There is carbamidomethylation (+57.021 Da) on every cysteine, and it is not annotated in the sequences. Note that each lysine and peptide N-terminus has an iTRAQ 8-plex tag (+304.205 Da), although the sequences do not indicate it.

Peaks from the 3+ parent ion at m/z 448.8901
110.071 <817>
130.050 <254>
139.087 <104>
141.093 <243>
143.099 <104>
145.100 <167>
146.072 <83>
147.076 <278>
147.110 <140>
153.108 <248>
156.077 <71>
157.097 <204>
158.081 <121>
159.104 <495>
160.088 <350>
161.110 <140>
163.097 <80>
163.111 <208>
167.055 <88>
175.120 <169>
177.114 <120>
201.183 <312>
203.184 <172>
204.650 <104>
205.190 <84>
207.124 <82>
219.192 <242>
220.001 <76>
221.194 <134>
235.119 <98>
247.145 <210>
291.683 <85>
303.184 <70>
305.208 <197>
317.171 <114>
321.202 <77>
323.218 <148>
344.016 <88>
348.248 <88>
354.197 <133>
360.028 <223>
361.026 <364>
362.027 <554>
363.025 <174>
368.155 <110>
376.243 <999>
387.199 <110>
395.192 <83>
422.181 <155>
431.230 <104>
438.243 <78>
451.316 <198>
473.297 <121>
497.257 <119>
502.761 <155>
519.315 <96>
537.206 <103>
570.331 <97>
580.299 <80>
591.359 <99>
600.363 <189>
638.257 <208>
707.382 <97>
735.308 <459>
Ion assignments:
376.243	b1
110.071	imm H
735.308	y6
638.257	y5
175.120	y1
422.181	y3
473.297	b2
368.155	y6^2
537.206	y4
348.248	a1
Match: APHPTDCSR
Assignment confidence: high, 99%
PTMs: only the fixed ones | Elemental formula: C48[13C]7H89N18[15N]O18S | Cleavages seen: 7 of 8 | Measured neutral mass: 1343.648 Da | Stretches of unproven order: C7-S8

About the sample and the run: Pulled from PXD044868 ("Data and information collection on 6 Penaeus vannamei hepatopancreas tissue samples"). Organism of origin: Penaeus vannamei. Recorded for this sample: material: hepatopancreas; treatment: white spot syndrome virus infection; time: 12 h post infection. Protein cleavage by trypsin. The instrument used was Q Exactive HF.